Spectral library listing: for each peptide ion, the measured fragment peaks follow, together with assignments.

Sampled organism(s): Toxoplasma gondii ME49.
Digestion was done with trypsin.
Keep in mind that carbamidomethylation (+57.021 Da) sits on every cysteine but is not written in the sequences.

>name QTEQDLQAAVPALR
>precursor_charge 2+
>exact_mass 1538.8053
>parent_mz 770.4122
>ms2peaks
1310.706|11.2 [y12+];1181.668|15.1 [y11+];1135.645|10.7;1091.486|10.1;
1085.514|18.7;1053.594|28.4 [y10+];1047.937|13.9;1018.527|10.0;
1009.494|13.2;997.510|11.1;940.460|12.9;938.538|20.0;
937.438|13.1;928.408|15.1;914.366|11.8;882.744|12.6;
879.413|15.6;874.239|15.5;855.403|10.1;825.489|49.2 [y8+];
811.212|12.6;810.465|12.0;807.432|10.4;768.102|10.2;
764.680|14.6;761.837|19.7;761.408|100.0 [precursor-H2O++];755.340|15.6;
753.351|11.9;752.805|53.2;752.323|16.1;748.370|11.4;
744.963|10.2;744.154|12.3;742.417|13.4;742.090|14.8;
729.260|16.6;715.307|15.3;712.214|10.7;708.706|10.4;
706.870|12.1;706.414|17.7;702.135|11.5;698.296|15.7 [b6-NH3+];
697.407|46.4;692.243|14.9;691.069|14.8;690.698|10.3;
687.264|14.3;684.211|11.1;682.803|11.3;678.650|18.5;
675.364|16.5;673.677|25.4;673.096|18.7;670.130|13.9;
667.099|15.1;663.414|14.8;660.782|14.1;660.354|42.0;
659.755|19.9;659.271|11.8;658.942|11.6;658.059|17.4;
653.114|10.3;652.759|10.1;650.306|14.1;644.074|12.3;
640.262|13.1;637.482|14.8;635.430|12.2;632.319|11.0;
631.863|10.9;631.502|11.1;631.221|10.5;629.039|16.8;
627.043|19.4;626.408|22.3 [y6+];621.289|14.5;616.617|14.1;
616.130|17.1;615.568|10.5;613.206|11.8;611.269|10.3;
609.741|12.5;603.490|10.6;594.728|16.1;590.058|13.3;
589.105|17.8;585.224|31.4 [b5-NH3+];572.310|12.3;570.204|10.2;
567.157|10.4;555.353|26.2 [y5+];535.191|10.4;456.289|79.4 [y4+];
230.113|17.0 [b2+];187.095|12.3;185.096|13.4;175.109|38.0
$$$$
ID confidence: very strong

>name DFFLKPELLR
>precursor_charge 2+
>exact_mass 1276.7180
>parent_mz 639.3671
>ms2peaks
1085.555|10.6;1015.595|16.7;954.552|7.8;910.092|7.3;
868.564|31.7 [y7+];857.430|14.1;856.429|11.0;841.776|10.9;
840.458|7.9;828.697|7.8;826.438|10.3;818.423|13.7;
809.898|14.2;800.898|10.3;799.401|14.8;798.400|8.0;
795.432|10.0;773.361|7.4;764.893|7.4;756.416|10.1;
755.483|42.4 [y6+];752.341|7.9;745.396|10.2;744.346|7.6;
736.396|8.1;717.779|10.7;709.359|8.5;688.347|8.8;
674.321|12.4;673.448|12.1;646.799|14.2;642.347|10.9;
637.297|7.6;633.366|8.1;632.362|7.4;630.297|7.5;
627.383|100.0 [y5+];622.287|14.7;621.294|14.4;611.325|11.1;
600.990|7.6;597.209|9.5;586.241|10.4;585.420|9.1;
583.236|7.7;581.860|38.5 [y9++];570.005|13.1;565.754|8.1;
560.801|11.6;558.078|8.8;549.208|7.8;544.403|8.0;
540.962|12.9;530.250|7.9;523.256|11.8 [b4+];520.642|8.3;
518.126|11.2;516.301|8.0;512.797|9.1;508.296|16.1;
505.250|10.8 [b4-H2O+];504.205|11.9;495.735|10.6;487.176|8.5;
486.260|14.6;466.361|9.0;465.281|10.3;449.765|11.2;
410.171|47.2 [b3+];401.218|8.4;384.150|8.2;382.153|8.4;
378.219|17.6;373.215|9.1;365.160|11.1;341.117|7.7;
330.131|8.5;288.198|13.5;284.154|9.7;270.132|7.4;
267.227|7.5;263.103|38.8 [b2+];259.122|7.5;242.173|18.9;
235.109|21.7 [a2+];229.118|10.1;215.112|15.2;207.122|7.7;
201.112|13.2;199.158|8.0;187.119|12.9;185.101|11.2;
183.149|8.5;175.107|21.9;171.121|7.7;169.113|8.7;
167.087|10.4;159.089|7.2;157.112|10.3;147.102|8.0
$$$$
ID confidence: very strong

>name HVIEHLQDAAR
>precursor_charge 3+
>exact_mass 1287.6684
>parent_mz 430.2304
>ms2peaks
939.465|11.7 [y8+];810.422|20.7 [y7+];782.358|12.4;760.401|15.0;
731.449|77.9;730.447|20.3;728.395|11.4;727.364|22.9;
696.295|12.1;689.365|30.6;673.363|55.9 [y6+];663.315|12.7;
661.377|10.5;649.317|25.7;642.275|11.1;632.381|77.2;
631.378|52.5;618.348|14.7;616.321|61.6 [b5+];615.316|14.5;
601.304|10.7;595.776|16.7;588.326|25.0 [a5+];581.274|15.1;
576.313|50.0 [y10++];566.299|14.0;561.272|17.8;560.317|15.8;
560.279|100.0 [y5+];556.304|12.8;551.293|11.8;548.284|10.5;
544.313|12.9;543.251|14.2 [y5-NH3+];526.777|54.9 [y9++];522.680|15.1;
517.299|46.4;505.247|11.1;491.237|11.1;486.749|12.6 [b8++];
484.259|10.5;483.229|12.0;482.214|11.2;479.262|42.5 [b4+];
470.235|17.5 [y8++];466.236|12.2;465.737|11.4;461.231|13.6 [y8-H2O++];
459.139|12.0;439.214|19.8;432.220|78.9 [y4+];424.549|22.0;
424.218|14.1;422.660|11.1;421.762|66.2;421.716|12.1;
421.191|94.8;412.232|33.5;410.883|16.4;408.920|17.0;
408.231|20.8;407.673|12.2;406.253|10.7;405.715|30.8 [y7++];
398.709|10.7;398.168|17.7;397.518|12.3;391.778|12.7;
385.161|11.4;382.208|10.4;380.713|12.2;380.687|12.9;
373.687|29.6;365.205|12.8 [b6++];355.139|10.3;351.211|11.0;
340.185|13.7;317.193|45.0 [y3+];308.663|83.4 [b5++];294.667|15.8;
290.645|12.7;273.156|12.3;246.156|13.1 [y2+];242.150|12.5;
237.135|31.4 [b2+];233.130|10.8;232.140|10.7;229.125|13.1;
221.103|12.1;218.150|15.1;213.159|12.5;211.144|26.5;
209.140|59.3 [a2+];189.087|26.3;187.144|20.0;185.165|12.5;
183.149|22.6;183.113|11.6;175.119|49.8 [y1+];147.113|21.9
$$$$
ID confidence: very strong

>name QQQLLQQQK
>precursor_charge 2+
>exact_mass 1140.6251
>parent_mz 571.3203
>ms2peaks
1047.509|2.9;978.490|5.0;977.517|2.4 [b8-H2O+];930.492|3.6;
891.454|3.2;885.515|14.5 [y7+];868.491|11.8 [y7-NH3+];867.506|5.2;
849.459|2.7 [b7-H2O+];834.435|2.6;824.866|3.1;807.352|2.8;
757.459|27.0 [y6+];722.384|2.4 [b6-NH3+];721.398|13.7 [b6-H2O+];716.352|2.6;
714.341|3.0;688.817|3.4;662.326|4.1;654.358|2.9;
644.373|51.4 [y5+];627.346|4.7 [y5-NH3+];609.335|3.6;594.325|5.2 [b5-NH3+];
593.342|9.2 [b5-H2O+];577.295|3.0;565.647|4.6;565.269|2.7;
562.768|3.1;562.315|100.0 [precursor-H2O++];562.278|5.7;557.289|3.8;
554.314|5.2;553.802|17.1;553.282|9.9;549.263|6.0;
547.741|3.2;545.287|4.2;544.741|2.4;541.274|2.4;
539.302|3.2;531.289|30.0 [y4+];530.259|3.3;528.276|2.8;
525.239|3.0;522.269|9.5;521.284|3.9;516.553|2.5;
514.262|18.3 [y4-NH3+];513.278|9.9 [y4-H2O+];498.267|6.9 [b4+];497.235|2.4;
496.253|4.2;495.267|4.0;484.974|3.8;481.241|24.7 [b4-NH3+];
480.257|6.1 [b4-H2O+];479.256|4.6;478.220|2.4;466.266|2.9;
465.748|9.9;464.214|3.9;453.247|4.2;447.187|2.6;
436.220|3.6;434.256|4.9;417.212|2.7;414.240|2.5;
403.230|12.5 [y3+];386.204|6.3 [y3-NH3+];385.220|7.8 [y3-H2O+];385.183|11.5 [b3+];
372.232|2.7;370.208|3.2 [internal QQL];369.175|3.1;368.157|50.5 [b3-NH3+];
367.172|5.7 [b3-H2O+];361.203|2.4;351.130|8.5;340.163|2.7;
305.664|2.5;302.193|3.1;275.171|8.2 [y2+];274.151|2.4;
261.157|4.8;258.145|7.3 [y2-NH3+];257.161|3.4 [y2-H2O+];257.124|12.8 [b2+];
251.114|4.1;244.166|3.7;242.150|2.9 [internal QL];240.134|5.1;
240.098|30.1 [b2-NH3+];239.114|13.8 [b2-H2O+];229.130|4.4 [a2+];212.103|2.9;
185.165|2.5;175.119|5.2;147.113|18.3 [y1+];146.092|8.4
$$$$
ID confidence: very strong

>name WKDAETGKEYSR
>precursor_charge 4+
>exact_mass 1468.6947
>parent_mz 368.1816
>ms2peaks
739.374|7.3 [y6+];682.353|4.9 [y5+];648.336|10.9;583.260|8.2;
578.267|34.1 [y10++];575.283|4.6;569.261|21.9 [y10-H2O++];565.276|5.4;
554.258|57.3 [y4+];550.240|5.7;541.239|7.3;535.361|8.3;
520.754|9.2 [y9++];519.257|5.2;513.244|5.6;511.748|15.1 [y9-H2O++];
501.267|85.4;485.235|8.7 [y8++];484.219|5.0 [b4-NH3+];483.256|9.5;
476.231|11.0 [y8-H2O++];467.224|15.0;466.206|8.0;458.221|4.4;
457.209|4.8;448.219|7.7;447.553|9.4;444.235|9.2;
443.233|4.6;441.204|7.8;428.546|35.8 [y11+++];426.869|17.5;
426.212|4.7;425.214|32.8 [y3+];422.870|52.8;422.541|24.9;
422.198|13.5;420.866|13.7;420.714|92.7 [y7++];416.867|19.2;
416.538|5.0;416.212|9.9 [internal ETGK];414.862|4.5;413.184|7.4 [b3-NH3+];
412.202|7.6 [b3-H2O+];411.708|6.1 [y7-H2O++];398.204|6.9;383.197|4.4;
382.201|5.0;372.224|21.2;370.190|34.0 [y6++];364.174|37.7 [precursor-NH3++++ 13C];
363.924|72.9 [precursor-NH3++++];362.188|5.4;360.150|5.5;359.714|5.2;
359.672|11.0;359.421|49.5;359.218|77.5;356.510|5.9;
355.051|5.5;354.918|6.9;352.673|6.0;352.423|5.5;
350.695|4.4;350.416|5.4;350.185|11.1;347.920|7.9;
344.657|4.5;344.164|4.9;341.679|10.2 [y5++];341.502|5.2;
341.183|7.3;333.165|8.0 [y5-NH3++];324.670|5.2;315.181|5.7 [b2+];
307.134|9.7 [b5-NH3++];298.155|7.3 [b2-NH3+];293.137|11.6;288.203|4.8;
275.618|5.4;272.172|5.6;271.124|4.5;270.160|6.1;
265.119|4.6;262.151|15.9 [y2+];244.129|7.9;235.108|21.2;
228.616|7.7;216.100|4.4;207.113|68.8;186.124|9.0;
175.119|16.7 [y1+];171.105|5.2;170.060|100.0;167.081|8.5;
159.092|23.6 [immonium W];159.076|9.1;158.060|18.5;147.113|7.0
$$$$
ID confidence: very strong

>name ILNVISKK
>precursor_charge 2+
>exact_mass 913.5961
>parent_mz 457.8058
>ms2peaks
812.486|3.4;801.519|36.1 [y7+];768.447|2.9;767.443|1.9;
740.448|1.7;732.390|2.5;714.398|7.3;713.395|1.6;
702.289|1.6;699.404|2.4;688.436|100.0 [y6+];686.318|5.0;
673.420|1.9;671.409|7.5 [y6-NH3+];670.425|3.0 [y6-H2O+];661.344|2.3;
655.361|3.0;654.363|2.5;653.392|2.8;652.391|1.9;
627.364|1.5;622.320|6.1;607.325|3.7;601.315|7.5;
600.310|1.8;594.305|3.8;574.393|16.9 [y5+];572.368|1.9;
553.049|1.8;542.334|1.8;539.305|3.2;535.763|2.5;
530.277|2.6;529.273|2.5;528.234|2.3;527.784|1.7;
523.256|3.0;520.775|2.1;475.818|1.4;475.324|15.9 [y4+];
471.763|4.7;471.312|2.9;466.278|1.9;455.238|1.6;
451.897|1.6;451.562|5.6;449.292|5.1 [precursor-NH3++];448.800|1.8 [precursor-H2O++];
448.733|3.2;445.887|1.5;442.970|2.0;440.287|7.5 [b4+];
439.800|1.5;435.805|1.5;434.778|2.2;430.219|1.6;
421.728|3.4;418.568|2.3;414.239|2.2;413.224|4.7;
412.292|4.1 [a4+];411.246|1.9;408.876|1.8;401.263|13.9 [y7++];
400.204|1.5;384.221|2.0;376.205|1.4;365.380|1.5;
362.240|11.0 [y3+];357.708|5.2;357.206|3.2;344.721|5.9 [y6++];
344.214|1.5;341.218|11.1 [b3+];327.202|7.9 [internal LNV];314.186|3.2;
294.150|1.8;291.180|1.6;275.208|3.0 [y2+];264.175|3.3;
244.113|1.8;234.123|1.9;229.119|3.4;228.135|3.1 [internal LN];
227.175|33.3 [b2+];226.118|2.2;216.134|2.4 [internal SK];214.119|3.2 [internal NV];
201.124|10.1 [internal IS];201.087|3.8;199.180|63.7 [a2+];195.077|1.5;
189.115|1.9;186.123|3.7 [internal NV-CO];185.165|2.0;175.119|7.5;
173.092|3.5;157.134|2.6;155.081|2.6;147.113|7.1 [y1+]
$$$$
ID confidence: very strong